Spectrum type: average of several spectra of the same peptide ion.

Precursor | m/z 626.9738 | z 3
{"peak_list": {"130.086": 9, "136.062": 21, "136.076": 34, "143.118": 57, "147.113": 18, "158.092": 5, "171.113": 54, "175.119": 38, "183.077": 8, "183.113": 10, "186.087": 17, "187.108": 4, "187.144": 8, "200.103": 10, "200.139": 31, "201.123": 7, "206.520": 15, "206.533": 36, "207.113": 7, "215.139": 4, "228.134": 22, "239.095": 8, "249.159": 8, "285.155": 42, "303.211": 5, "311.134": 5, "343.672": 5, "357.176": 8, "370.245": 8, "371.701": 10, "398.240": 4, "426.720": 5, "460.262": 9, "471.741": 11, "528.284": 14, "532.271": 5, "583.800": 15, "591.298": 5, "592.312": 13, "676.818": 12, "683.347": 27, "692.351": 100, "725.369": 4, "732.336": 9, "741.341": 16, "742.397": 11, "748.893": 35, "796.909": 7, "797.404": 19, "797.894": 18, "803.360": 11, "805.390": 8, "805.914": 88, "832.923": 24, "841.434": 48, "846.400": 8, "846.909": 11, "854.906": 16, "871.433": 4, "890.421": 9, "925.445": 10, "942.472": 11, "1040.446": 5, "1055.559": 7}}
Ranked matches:
1) VANLEAQLAEAQT(+79.97)RER, probability 0.99
Molecular formula: C74H128N25O30P | Source protein: Protein GrpE (grpE, P09372) | Residues: 44-59
Assigned peaks: y(12)-H3PO4++ (692.351) | y(14)-H3PO4++ (805.914) | a(2)+ (143.118) | b(2)+ (171.113) | y(15)-H3PO4++ (841.434) | b(3)+ (285.155) | y(1)+ (175.119) | y(13)-H3PO4++ (748.893) | int NL-CO (200.139) | int NL (228.134) | int AN (186.087) | y(12)++ (741.341) | y(14)++ (854.906) | y(9)-H3PO4++ (528.284) | y(10)-H3PO4++ (592.312) | y(11)++ (676.818) | y(8)-H3PO4++ (471.741) | y(6)-H3PO4+ (742.397) | y(8)-H3PO4+ (942.472) | y(6)-H3PO4++ (371.701) | int AQ (200.103) | y(3)+ (460.262) | y(15)++ (890.421) | y(12)-H2O++ (732.336) | a(4)+ (370.245) | int NLE (357.176) | y(9)-H3PO4+ (1055.559) | y(1)-NH3+ (158.092) | y(8)+ (1040.446) | y(7)-H3PO4+ (871.433) | b(4)+ (398.240)

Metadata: The specimen is from Escherichia coli. The fragmentation method was HCD.